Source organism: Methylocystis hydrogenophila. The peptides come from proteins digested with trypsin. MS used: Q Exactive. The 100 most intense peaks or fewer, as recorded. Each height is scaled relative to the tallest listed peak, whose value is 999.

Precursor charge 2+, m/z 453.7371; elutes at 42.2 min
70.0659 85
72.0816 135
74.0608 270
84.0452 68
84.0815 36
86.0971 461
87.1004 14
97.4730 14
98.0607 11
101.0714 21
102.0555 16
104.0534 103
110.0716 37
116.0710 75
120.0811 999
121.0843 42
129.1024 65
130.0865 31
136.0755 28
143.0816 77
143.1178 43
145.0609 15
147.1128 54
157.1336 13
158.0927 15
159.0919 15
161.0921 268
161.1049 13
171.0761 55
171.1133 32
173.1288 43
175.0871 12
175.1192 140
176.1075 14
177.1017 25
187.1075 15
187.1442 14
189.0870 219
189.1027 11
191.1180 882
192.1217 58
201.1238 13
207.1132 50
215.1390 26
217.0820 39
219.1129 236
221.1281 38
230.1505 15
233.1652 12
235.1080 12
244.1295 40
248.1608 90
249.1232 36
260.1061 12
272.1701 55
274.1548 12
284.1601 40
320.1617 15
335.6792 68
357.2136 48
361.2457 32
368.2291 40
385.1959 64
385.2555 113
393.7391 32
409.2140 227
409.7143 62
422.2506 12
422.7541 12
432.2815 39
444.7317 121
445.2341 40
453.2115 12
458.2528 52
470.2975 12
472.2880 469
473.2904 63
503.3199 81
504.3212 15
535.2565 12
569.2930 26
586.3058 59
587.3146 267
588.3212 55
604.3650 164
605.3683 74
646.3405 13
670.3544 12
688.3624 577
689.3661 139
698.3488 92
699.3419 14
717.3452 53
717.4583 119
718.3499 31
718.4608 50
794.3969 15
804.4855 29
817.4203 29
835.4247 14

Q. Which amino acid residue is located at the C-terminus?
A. Arginine [R].

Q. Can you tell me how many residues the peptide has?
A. Residues: 8.

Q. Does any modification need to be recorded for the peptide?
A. No reportable modification.

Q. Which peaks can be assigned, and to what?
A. y1 (175.1192), y3 (385.2555), y4 (472.2880), y5 (587.3146), y6 (688.3624), y7 (835.4247), b2 (219.1129), b3 (320.1617), y1-NH3 (158.0927), y3-NH3 (368.2291), y6-H2O (670.3544), y6-H2O++ (335.6792), y7-H2O (817.4203), y7-H2O++ (409.2140), a2 (191.1180), p-H2O++ (444.7317), internal TD (217.0820), internal FT-CO (221.1281), internal FT (249.1232), imm. P (70.0659), imm. T (74.0608), imm. L/I (86.0971), imm. F (120.0811), imm. L/I 13C (87.1004), imm. F 13C (121.0843), a2 13C (192.1217), y7-H2O++ 13C (409.7143), p-H2O++ 13C (445.2341), y4 13C (473.2904), y5 13C (588.3212), y6 13C (689.3661)

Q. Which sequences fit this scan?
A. AFTDSPLR, confident
Probably mixed in: TSLTAAITK, 2+, precursor 453.27. Ions: y1 (147.1128), b2 (189.0870), y2 (248.1608), y3 (361.2457), y4 (432.2815), y5 (503.3199), y6 (604.3650), y8 (804.4855)